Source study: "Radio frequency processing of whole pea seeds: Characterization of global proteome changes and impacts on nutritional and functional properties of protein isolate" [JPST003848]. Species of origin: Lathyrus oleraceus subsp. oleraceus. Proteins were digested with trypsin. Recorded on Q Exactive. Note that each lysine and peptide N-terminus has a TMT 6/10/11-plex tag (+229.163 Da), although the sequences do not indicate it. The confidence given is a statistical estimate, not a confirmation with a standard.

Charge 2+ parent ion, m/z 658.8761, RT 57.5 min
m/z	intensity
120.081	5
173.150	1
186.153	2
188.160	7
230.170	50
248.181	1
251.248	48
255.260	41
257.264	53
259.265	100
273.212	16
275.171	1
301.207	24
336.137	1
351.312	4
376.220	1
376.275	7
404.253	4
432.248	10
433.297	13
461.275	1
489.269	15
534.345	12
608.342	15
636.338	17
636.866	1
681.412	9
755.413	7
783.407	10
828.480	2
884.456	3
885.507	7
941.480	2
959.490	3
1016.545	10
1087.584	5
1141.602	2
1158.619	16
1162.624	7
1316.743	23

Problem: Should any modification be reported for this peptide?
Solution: No, none.

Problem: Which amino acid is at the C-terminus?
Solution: K (lysine).

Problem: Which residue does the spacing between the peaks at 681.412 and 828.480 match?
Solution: Between the peaks lies a gap of 147.068, matching phenylalanine (F), for which the residue mass is 147.068.

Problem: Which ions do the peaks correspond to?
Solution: 376.28 (y1 +K); 433.30 (y2 +G); 534.35 (y3 +T); 681.41 (y4 +F); 828.48 (y5 +F); 885.51 (y6 +G); 1016.55 (y7 +M); 301.21 (b1 +A); 432.25 (b2 +M); 489.27 (b3 +G); 636.34 (b4 +F); 783.41 (b5 +F); 884.46 (b6 +T); 941.48 (b7 +G); 273.21 (a1); 404.25 (a2); 461.28 (a3); 608.34 (a4); 755.41 (a5); 1316.74 (precursor); 336.14 (internal MGF); 120.08 (Imm-F); 230.17 (cleaved tag)

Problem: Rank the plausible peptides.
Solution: AMGFFTGK [99%]

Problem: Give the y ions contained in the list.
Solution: y1, y2, y3, y4, y5, y6 and y7.